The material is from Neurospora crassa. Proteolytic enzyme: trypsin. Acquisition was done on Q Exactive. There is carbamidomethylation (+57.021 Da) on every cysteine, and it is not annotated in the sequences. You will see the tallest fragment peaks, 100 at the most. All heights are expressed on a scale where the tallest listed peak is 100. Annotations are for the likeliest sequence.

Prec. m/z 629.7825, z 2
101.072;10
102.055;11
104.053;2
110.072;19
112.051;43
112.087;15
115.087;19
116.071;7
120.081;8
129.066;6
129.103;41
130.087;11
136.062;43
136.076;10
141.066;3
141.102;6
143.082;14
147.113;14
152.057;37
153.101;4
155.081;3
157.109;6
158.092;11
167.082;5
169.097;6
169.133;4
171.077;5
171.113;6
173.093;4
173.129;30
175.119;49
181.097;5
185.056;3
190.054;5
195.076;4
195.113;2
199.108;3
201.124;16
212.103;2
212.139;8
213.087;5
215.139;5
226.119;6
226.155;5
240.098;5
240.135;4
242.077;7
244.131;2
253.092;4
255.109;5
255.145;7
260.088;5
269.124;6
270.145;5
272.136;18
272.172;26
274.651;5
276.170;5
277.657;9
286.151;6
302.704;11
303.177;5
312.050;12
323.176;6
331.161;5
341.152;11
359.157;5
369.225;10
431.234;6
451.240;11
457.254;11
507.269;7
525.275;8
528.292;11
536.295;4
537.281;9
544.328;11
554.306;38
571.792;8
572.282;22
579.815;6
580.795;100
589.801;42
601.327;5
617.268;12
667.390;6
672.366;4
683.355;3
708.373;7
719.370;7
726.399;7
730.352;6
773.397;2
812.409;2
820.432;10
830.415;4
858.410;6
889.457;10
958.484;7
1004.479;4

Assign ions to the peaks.
mz,ion
580.795,precursor-98^2
175.119,y1
272.136,b2
112.087,immonium R-17
617.268,b5-98
102.055,immonium E
158.092,y1-17
544.328,y4
341.152,b3-98
101.072,immonium Q
889.457,y7-98
820.432,y6
120.081,immonium F
858.410,b7-98
157.109,y1-18
431.234,y3
730.352,b6-98
286.151,y2-17
303.177,y2
255.109,b2-17
1004.479,y8-98

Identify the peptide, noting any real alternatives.
RDS(ph)FEIQQR, probability 99%